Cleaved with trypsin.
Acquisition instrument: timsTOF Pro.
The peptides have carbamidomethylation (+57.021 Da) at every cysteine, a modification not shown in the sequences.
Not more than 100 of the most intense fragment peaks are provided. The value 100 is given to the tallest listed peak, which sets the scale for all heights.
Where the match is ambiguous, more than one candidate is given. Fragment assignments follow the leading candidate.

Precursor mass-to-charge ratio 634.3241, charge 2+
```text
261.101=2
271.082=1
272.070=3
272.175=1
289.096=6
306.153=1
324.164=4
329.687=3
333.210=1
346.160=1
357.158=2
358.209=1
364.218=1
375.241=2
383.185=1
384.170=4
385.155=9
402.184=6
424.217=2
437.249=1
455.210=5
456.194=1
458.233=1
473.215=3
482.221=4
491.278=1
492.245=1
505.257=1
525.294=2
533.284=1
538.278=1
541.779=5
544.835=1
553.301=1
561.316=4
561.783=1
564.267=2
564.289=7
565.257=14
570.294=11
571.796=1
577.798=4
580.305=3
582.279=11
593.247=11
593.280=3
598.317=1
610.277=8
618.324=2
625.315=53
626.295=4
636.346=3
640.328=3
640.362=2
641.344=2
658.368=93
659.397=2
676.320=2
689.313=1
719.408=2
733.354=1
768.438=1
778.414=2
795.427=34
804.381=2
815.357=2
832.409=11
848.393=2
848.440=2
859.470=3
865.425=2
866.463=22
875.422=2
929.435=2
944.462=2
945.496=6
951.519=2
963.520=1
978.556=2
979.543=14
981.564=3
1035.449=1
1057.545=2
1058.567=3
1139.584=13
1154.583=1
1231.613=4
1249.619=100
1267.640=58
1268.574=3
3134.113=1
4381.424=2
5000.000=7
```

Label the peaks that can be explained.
{"y3 +LSR": 375.241, "y4 +W": 561.316, "y5 +P": 658.368, "y5^2": 329.687, "y6 +H": 795.427, "y7 +A": 866.463, "y8 +L": 979.543, "y9 +C": 1139.584, "y9^2": 570.294, "b2 +QC": 289.096, "b3 +L": 402.184, "b4 +A": 473.215, "b5 +H": 610.277, "y3-NH3": 358.209, "y5-H2O": 640.362, "y5-NH3": 641.344, "y9-NH3^2": 561.783, "b2-H2O": 271.082, "b2-NH3": 272.070, "b3-H2O": 384.170, "b3-NH3": 385.155, "b4-H2O": 455.210, "b4-NH3": 456.194, "b5-NH3": 593.247, "b6-H2O": 689.313, "a2": 261.101, "a5": 582.279, "precursor-H2O^2": 625.315, "precursor": 1267.640, "int. CLAH": 482.221}

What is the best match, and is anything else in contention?
1. QCLAHPWLSR (prob. 99%)

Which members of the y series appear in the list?
y3, y4, y5, y6, y7, y8 and y9.

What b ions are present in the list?
b2, b3, b4 and b5.

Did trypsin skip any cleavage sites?
No missed cleavages.